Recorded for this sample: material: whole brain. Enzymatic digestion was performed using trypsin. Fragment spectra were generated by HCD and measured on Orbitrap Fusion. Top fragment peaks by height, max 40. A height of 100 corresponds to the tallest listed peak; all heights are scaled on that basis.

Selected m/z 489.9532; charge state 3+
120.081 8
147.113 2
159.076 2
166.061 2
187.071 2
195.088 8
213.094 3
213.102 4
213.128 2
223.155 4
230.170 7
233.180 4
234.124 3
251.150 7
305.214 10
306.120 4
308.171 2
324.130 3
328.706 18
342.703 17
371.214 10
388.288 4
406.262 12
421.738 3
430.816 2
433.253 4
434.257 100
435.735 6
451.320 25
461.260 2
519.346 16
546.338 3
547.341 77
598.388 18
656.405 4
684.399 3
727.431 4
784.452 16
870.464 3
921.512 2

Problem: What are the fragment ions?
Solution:
451.32 → y1
598.39 → y2
727.43 → y3
784.45 → y4
921.51 → y5
461.26 → y5++
434.26 → b1
547.34 → b2
684.40 → b3
342.70 → b3++
371.21 → b4++
870.46 → b5
435.74 → b5++
406.26 → a1
519.35 → a2
656.41 → a3
159.08 → internal-GE-CO
187.07 → internal-GE
195.09 → internal-HG
223.16 → internal-LH-CO
251.15 → internal-LH
306.12 → internal-HGE-H2O
308.17 → internal-LHG
324.13 → internal-HGE
120.08 → imm. F
305.21 → intact tag

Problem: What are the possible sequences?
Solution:
  [+304.2071]-ELHGEFK[+304.2071] | very strong

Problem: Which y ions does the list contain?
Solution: y1, y2, y3, y4 and y5.

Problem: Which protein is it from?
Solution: Neuronal membrane glycoprotein M6-b (Gpm6b, Q9JJK1), residues 118 to 124.

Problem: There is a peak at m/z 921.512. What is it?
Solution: The peak at m/z 921.512 is assigned to y5, which represents the last 5 residues (HGEFK), charge 1+.